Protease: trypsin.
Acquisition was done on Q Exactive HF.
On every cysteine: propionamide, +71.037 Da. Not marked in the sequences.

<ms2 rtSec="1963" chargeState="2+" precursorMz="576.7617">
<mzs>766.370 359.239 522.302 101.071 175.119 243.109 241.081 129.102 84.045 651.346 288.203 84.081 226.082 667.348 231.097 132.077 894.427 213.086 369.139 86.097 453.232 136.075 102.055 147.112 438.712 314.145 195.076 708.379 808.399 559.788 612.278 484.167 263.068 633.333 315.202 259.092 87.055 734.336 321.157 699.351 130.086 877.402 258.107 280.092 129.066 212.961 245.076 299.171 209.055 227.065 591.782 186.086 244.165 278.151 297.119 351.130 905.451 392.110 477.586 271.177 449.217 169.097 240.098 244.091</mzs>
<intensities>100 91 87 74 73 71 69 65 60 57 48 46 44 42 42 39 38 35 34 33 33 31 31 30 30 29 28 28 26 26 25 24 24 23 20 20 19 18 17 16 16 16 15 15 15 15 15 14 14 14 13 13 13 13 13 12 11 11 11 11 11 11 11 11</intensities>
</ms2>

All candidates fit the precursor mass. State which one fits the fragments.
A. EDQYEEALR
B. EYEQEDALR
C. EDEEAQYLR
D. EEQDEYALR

Answer D: EEQDEYALR. Compare the matched b and y ions: 4 for A, 3 for B, 3 for C and 8 for D.

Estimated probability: 0.99
Peak assignments: y6 at 766.370, y3 at 359.239, y4 at 522.302, Imm-Q at 101.071, y1 at 175.119, b2-H2O at 241.081, Imm-E-H2O at 84.045, y5 at 651.346, y2 at 288.203, a2 at 231.097, y7 at 894.427, b3-H2O at 369.139, Imm-L/I at 86.097, Imm-Y at 136.075, a1 at 102.055, y7-H2O^2 at 438.712, b4-H2O at 484.167, y5-H2O at 633.333, b2 at 259.092, y7-NH3 at 877.402, internal EQ at 258.107, internal DE at 245.076, internal DE-H2O at 227.065, y2-NH3 at 271.177, internal EQ-H2O at 240.098, internal QD at 244.091